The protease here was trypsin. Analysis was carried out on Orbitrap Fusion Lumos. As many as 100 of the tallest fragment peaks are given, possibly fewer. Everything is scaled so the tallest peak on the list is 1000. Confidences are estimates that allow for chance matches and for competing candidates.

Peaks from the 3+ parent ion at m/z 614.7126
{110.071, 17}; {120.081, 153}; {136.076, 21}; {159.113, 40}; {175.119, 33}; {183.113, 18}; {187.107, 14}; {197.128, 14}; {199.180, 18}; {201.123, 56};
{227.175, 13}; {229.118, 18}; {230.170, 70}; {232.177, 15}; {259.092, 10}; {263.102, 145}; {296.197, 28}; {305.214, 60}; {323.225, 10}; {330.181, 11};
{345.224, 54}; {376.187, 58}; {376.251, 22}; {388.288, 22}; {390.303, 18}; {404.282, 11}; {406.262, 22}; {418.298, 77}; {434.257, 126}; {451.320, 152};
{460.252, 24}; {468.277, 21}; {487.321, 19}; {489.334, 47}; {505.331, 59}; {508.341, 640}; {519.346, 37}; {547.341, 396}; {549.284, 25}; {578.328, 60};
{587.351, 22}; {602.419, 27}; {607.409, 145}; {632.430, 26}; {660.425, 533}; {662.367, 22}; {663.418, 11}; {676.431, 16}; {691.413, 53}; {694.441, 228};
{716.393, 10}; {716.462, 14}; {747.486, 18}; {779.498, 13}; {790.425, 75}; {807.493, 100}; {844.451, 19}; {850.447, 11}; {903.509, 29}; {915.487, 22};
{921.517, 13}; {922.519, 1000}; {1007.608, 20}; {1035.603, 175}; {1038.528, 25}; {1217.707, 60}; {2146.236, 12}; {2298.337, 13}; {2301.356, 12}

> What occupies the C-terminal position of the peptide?
Lysine [K].

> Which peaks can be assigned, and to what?
451.320 y1 +K(+304.21); 508.341 y2 +G; 607.409 y3 +V; 694.441 y4 +S; 434.257 b1 +(+304.21)-E; 547.341 b2 +I; 660.425 b3 +I; 807.493 b4 +F; 922.519 b5 +D; 1035.603 b6 +L; 676.431 y4-H2O; 1217.707 b8-H2O; 406.262 a1; 519.346 a2; 632.430 a3; 779.498 a4; 1007.608 a6; 159.113 internal SV-CO; 183.113 internal LS-H2O; 187.107 internal SV; 199.180 internal II-CO; 201.123 internal LS; 227.175 internal II; 229.118 internal DL; 263.102 internal FD; 376.187 internal IFD; 120.081 immonium F; 305.214 whole tag

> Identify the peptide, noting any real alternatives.
(+304.21)-EIIFDLLSVGK(+304.21) [99%]

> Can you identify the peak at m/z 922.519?
m/z 922.519 = b5; the first 5 residues (EIIFD), charge 1+.

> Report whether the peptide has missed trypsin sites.
There are none.